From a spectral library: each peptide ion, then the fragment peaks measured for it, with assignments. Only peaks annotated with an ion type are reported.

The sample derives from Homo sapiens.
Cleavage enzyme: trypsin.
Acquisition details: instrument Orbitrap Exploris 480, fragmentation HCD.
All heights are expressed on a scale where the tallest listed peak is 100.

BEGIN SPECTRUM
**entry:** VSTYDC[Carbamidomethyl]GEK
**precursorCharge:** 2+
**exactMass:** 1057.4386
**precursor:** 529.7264
129.102	12 y1-18
130.087	5 y1-17
136.076	100 immonium Y
147.113	5 y1
187.108	4 b2
493.208	5 y4
608.233	5 y5
771.300	6 y6
872.344	6 y7
959.380	8 y8
END SPECTRUM
Reliability: 99%

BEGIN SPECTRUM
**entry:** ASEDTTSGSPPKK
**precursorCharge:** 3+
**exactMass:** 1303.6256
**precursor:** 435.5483
129.102	75 y1-18
130.087	40 y1-17
131.082	52 a2
141.067	14 b2-18
147.113	34 y1
159.077	40 b2
235.160	19 y4^2
323.207	46 internal-PPK
372.260	24 y3
429.551	13 parent-18^3
469.315	100 y4
556.347	11 y5
613.369	22 y6
700.399	55 y7
801.450	34 y8
902.493	15 y9
1017.529	10 y10
END SPECTRUM
Reliability: 99%